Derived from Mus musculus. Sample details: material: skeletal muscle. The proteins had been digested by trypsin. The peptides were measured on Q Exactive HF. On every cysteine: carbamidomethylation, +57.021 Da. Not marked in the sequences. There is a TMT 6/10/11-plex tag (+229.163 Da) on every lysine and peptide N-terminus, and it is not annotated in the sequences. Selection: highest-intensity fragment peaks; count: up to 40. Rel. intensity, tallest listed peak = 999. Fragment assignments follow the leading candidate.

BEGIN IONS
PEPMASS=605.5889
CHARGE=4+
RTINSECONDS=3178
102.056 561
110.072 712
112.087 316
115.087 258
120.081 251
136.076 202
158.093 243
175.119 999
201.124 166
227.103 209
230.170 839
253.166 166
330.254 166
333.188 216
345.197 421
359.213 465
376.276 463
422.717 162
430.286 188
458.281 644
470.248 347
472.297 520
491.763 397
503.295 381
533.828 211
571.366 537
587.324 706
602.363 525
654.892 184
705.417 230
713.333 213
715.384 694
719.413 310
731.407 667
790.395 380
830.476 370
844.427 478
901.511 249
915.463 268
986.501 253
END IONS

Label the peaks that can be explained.
y1 (175.119); y3 (333.188); y4 (470.248); y6 (713.333); y8²⁺ (491.763); y13²⁺ (790.395); b1 (345.197); b2 (458.281); b3 (571.366); b7²⁺ (533.828); b9²⁺ (654.892); b10²⁺ (719.413); y1-NH3 (158.093); a2 (430.286); immonium E (102.056); immonium H (110.072); immonium R-NH3 (112.087); tag ion (230.170)

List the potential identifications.
DILLRPELEELRNEHSAR (very strong, 99%)
Likely also present: EIDQEAAVEVSQLR, 3+, precursor 606.00. Ions: b2 (472.297); y4 (503.295); b3 (587.324); y5 (602.363); b4 (715.384); y6 (731.407); y7 (830.476); b5 (844.427); y8 (901.511); b6 (915.463); b7 (986.501)